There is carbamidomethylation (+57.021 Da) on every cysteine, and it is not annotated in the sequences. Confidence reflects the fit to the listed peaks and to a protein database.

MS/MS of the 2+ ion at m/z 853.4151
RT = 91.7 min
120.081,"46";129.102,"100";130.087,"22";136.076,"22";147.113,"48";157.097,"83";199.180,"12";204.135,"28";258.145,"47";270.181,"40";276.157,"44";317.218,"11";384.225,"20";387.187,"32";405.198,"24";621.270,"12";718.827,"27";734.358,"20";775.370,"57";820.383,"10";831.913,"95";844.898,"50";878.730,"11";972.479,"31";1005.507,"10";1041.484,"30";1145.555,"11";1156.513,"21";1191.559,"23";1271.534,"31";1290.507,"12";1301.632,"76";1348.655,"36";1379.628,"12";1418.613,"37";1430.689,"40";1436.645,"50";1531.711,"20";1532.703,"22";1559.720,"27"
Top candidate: [Carbamyl]-IIGGMWRDLTDEEK (99%)
Formula: C73H116N20O25S
Calculated mass: 1704.8141 Da
Matched intensity: 69%
Protein match: SWI/SNF-related matrix-associated actin-dependent regulator of chromatin subfamily E member 1 (SMARCE1, Q969G3)
Measured neutral mass: 1704.816 Da
Fragment ions: 129.10 a1; 130.09 y1-NH3; 147.11 y1; 157.10 b1; 258.15 y2-H2O; 270.18 b2; 276.16 y2; 384.23 b4; 387.19 y3-H2O; 405.20 y3; 621.27 y5; 718.83 y12++; 734.36 y6; 775.37 y13++; 844.90 prec-NH3++; 972.48 b8; 1191.56 y9; 1301.63 b11; 1379.63 y11; 1430.69 b12; 1436.65 y12; 1531.71 y13-H2O; 1532.70 y13-NH3; 1559.72 b13

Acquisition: Sample from Homo sapiens. Sample details: strain: U2OS; treatment: hydroxyurea; time: 2 h; extract: His10-SUMO-2 conjugate purification (denaturing). The protease used was trypsin. Fragmentation = HCD.